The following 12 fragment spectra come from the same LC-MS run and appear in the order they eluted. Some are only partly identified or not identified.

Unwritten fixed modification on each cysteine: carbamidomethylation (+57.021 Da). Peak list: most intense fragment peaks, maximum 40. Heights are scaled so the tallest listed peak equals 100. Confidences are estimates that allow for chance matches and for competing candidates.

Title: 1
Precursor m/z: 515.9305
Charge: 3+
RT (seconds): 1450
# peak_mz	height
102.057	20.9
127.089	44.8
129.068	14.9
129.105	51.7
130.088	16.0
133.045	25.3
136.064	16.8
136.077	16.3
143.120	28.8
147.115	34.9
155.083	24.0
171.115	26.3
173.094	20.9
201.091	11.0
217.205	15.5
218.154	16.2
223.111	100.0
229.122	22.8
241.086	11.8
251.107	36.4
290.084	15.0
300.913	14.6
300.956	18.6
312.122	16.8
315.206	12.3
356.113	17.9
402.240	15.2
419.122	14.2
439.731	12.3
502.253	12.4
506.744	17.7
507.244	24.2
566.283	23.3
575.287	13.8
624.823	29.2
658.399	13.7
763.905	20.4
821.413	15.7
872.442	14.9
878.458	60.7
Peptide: unidentified

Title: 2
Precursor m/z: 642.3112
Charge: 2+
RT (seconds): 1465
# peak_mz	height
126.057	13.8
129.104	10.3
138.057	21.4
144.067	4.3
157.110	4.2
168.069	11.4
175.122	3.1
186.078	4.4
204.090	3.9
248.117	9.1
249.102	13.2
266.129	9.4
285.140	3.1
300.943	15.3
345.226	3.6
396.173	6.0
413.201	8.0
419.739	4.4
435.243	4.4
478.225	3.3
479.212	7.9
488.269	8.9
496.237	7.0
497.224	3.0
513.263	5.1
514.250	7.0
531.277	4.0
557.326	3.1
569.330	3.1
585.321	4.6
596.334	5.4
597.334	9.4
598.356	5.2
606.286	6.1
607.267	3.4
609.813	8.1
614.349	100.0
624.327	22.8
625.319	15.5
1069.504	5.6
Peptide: no reliable match

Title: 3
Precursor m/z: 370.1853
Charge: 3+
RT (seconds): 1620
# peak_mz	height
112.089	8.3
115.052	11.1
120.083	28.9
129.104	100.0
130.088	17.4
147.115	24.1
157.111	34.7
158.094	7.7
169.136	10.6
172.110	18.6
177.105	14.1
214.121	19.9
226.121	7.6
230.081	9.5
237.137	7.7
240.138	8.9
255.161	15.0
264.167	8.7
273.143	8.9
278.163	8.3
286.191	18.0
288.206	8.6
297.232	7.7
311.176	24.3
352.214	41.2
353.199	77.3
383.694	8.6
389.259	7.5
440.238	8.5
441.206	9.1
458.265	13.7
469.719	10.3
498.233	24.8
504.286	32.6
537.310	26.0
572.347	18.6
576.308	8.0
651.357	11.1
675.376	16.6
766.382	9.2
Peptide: not identified

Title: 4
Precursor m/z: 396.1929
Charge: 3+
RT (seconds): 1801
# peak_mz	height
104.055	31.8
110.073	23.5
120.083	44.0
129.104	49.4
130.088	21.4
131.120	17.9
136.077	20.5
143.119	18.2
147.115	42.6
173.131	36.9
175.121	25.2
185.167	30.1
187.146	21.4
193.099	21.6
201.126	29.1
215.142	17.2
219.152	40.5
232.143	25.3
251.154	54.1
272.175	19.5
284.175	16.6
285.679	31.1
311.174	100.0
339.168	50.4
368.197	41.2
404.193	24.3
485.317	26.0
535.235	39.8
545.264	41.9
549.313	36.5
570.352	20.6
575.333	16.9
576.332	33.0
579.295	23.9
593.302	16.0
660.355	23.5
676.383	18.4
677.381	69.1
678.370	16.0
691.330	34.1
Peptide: unassigned

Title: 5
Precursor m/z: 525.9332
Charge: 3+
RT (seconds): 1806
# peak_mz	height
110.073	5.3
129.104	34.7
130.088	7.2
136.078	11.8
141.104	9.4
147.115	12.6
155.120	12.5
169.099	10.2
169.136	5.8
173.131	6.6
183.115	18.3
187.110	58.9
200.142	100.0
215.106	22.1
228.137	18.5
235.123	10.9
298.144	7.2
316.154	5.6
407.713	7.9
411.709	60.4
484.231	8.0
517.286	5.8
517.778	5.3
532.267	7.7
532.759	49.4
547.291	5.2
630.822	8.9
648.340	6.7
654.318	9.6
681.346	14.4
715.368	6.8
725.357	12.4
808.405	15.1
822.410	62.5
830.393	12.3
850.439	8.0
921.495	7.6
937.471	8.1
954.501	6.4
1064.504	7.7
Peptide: no peptide assigned

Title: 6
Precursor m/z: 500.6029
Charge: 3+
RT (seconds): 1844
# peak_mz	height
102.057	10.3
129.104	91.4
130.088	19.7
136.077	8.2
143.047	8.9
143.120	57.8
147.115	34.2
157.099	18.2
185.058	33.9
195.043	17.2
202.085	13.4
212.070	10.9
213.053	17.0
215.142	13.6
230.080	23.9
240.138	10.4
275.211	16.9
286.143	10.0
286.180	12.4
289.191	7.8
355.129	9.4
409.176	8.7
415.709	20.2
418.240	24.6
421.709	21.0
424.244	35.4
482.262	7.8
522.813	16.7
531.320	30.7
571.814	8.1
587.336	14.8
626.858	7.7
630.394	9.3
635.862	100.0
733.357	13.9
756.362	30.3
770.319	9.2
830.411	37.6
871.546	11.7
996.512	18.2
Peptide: DNPELREEIEKK
Match confidence: high, 90%
Alternative assignments: none close
Fragment matches: 102.057 = immonium E, 129.104 = y1-H2O, 130.088 = y1-NH3, 147.115 = y1, 202.085 = a2, 212.070 = b2-H2O, 213.053 = b2-NH3, 230.080 = b2, 275.211 = y2, 424.244 = y10(3+), 522.813 = y8(2+), 587.336 = y9(2+), 626.858 = y10-H2O(2+), 635.862 = y10(2+)

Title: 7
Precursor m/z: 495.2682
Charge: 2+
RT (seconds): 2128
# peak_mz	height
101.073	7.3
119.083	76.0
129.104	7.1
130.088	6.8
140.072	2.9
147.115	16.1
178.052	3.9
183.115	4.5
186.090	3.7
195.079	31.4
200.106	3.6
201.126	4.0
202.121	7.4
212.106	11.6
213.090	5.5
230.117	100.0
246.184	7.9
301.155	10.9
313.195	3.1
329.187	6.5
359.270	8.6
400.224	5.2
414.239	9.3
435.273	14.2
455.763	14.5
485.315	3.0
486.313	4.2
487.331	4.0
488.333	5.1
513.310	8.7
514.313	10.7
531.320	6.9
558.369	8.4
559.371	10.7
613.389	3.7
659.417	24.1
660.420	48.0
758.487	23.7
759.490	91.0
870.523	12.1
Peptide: unknown

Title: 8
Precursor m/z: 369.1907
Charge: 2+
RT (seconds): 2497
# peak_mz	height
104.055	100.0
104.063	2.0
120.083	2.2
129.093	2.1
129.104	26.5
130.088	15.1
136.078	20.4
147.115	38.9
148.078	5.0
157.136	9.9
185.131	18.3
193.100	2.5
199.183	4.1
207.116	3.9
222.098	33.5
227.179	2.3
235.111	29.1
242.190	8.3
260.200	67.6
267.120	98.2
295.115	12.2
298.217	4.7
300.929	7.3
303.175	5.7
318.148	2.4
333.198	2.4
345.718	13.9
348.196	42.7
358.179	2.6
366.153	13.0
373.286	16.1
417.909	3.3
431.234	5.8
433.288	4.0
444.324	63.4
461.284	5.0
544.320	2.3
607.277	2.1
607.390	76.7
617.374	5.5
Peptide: no confident match

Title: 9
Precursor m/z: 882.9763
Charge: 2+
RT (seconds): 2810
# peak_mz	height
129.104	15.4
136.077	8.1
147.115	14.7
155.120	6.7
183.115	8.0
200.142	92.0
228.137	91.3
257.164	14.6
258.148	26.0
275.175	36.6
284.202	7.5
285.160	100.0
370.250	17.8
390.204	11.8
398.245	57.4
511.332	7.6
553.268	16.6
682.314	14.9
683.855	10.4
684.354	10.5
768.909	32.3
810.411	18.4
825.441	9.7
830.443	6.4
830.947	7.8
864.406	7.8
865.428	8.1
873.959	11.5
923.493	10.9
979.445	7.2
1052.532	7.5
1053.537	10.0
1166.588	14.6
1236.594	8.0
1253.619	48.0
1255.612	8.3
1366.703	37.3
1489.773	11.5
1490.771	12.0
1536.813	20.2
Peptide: unknown

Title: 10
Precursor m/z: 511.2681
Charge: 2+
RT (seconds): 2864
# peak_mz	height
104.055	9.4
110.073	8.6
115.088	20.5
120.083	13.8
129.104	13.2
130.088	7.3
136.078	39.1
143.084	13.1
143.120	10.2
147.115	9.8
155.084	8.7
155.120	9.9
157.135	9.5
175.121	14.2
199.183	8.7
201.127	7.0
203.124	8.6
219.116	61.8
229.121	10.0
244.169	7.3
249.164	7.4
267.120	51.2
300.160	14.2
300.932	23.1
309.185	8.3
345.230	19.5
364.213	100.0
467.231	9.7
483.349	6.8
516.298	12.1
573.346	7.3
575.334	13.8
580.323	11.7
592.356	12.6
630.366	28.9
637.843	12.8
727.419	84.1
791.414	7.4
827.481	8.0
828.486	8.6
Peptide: YMPGLDGLR
Match confidence: high, 90%
Alternative assignments: none close
Fragment matches: 104.055 = immonium M, 136.078 = immonium Y, 155.084 = PG internal, 175.121 = y1, 201.127 = LD-CO internal, 229.121 = LD internal, 267.120 = a2, 345.230 = y3, 364.213 = y7(2+), 573.346 = y5, 630.366 = y6, 727.419 = y7

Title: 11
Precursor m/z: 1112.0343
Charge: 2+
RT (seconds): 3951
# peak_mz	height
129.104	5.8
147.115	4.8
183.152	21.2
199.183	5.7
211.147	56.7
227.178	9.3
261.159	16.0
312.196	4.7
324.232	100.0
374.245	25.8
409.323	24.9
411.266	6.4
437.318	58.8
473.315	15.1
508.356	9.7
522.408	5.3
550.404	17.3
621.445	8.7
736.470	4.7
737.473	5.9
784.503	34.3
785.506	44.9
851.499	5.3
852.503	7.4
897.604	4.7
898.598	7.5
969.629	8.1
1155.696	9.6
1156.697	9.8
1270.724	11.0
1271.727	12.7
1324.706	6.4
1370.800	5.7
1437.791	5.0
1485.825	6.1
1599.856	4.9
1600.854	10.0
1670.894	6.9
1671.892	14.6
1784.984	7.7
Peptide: no peptide assigned

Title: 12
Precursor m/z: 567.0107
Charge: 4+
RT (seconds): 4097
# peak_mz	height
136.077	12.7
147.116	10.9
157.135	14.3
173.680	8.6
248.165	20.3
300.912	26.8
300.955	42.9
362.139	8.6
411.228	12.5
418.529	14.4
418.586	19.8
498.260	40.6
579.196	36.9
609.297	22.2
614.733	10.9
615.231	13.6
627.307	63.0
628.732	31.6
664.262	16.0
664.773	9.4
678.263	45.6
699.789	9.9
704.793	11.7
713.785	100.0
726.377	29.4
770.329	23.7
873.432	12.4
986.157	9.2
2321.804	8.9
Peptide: unassigned

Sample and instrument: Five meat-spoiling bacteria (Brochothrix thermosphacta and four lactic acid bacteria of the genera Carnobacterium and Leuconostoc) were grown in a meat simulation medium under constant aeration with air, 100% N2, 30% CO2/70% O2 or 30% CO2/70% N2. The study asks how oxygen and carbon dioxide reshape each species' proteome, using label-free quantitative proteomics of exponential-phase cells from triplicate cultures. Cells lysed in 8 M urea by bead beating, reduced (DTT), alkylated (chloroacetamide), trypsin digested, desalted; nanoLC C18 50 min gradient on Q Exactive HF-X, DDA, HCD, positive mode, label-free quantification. Cleavage enzyme: trypsin. Spectra from Q Exactive HF-X, fragmentation method HCD.